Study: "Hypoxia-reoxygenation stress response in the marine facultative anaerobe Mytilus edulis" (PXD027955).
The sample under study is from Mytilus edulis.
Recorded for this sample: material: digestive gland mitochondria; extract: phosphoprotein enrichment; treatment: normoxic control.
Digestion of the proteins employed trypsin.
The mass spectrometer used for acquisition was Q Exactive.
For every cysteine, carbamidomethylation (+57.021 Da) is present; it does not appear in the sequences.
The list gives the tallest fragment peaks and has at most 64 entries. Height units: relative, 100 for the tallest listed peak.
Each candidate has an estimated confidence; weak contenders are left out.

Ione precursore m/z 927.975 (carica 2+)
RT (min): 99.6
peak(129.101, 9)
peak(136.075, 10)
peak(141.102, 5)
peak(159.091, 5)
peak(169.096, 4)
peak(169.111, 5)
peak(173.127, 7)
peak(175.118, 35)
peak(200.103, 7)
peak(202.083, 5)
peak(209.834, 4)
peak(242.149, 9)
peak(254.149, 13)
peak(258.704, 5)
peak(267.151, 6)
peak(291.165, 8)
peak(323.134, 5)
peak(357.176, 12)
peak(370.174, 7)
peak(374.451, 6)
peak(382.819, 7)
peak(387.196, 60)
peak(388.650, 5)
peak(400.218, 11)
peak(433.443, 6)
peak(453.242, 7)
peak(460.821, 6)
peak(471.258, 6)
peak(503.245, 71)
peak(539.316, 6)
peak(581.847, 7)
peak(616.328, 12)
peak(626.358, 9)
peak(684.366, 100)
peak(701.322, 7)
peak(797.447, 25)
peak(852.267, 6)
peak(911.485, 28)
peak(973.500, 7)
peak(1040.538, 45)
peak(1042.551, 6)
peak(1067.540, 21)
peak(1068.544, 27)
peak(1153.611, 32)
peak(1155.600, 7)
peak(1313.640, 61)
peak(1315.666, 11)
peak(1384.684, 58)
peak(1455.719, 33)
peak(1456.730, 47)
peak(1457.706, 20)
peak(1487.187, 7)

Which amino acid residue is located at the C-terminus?
R = arginine.

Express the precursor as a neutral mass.
Multiplying (m/z − 1.00728) by 2 gives a neutral mass of 1853.935 Da.

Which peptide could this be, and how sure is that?
ASIQAACLENLPSLPDR (high, 99%)

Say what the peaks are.
- y6, 684.366
- y11, 1313.640
- y3, 387.196
- y12, 1384.684
- y13 iso1, 1456.730
- y9, 1040.538
- y1, 175.118
- y13, 1455.719
- y10, 1153.611
- y8, 911.485
- y7, 797.447
- b3-H2O, 254.149
- internal-LEN, 357.176
- b4, 400.218
- internal-IQ, 242.149
- y3-NH3, 370.174
- internal-QA, 200.103
- b5-H2O, 453.242
- b5, 471.258

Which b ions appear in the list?
b4 and b5.

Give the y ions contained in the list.
y1, y3, y6, y7, y8, y9, y10, y11, y12 and y13.

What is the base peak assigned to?
The peak at m/z 684.366 is assigned to y6, which represents the last 6 residues (PSLPDR), charge 1+.

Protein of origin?
Allantoate amidinohydrolase (MEDL_66158, A0A8S3VM00), residues 108 to 124; number of other genes with the same peptide: 1.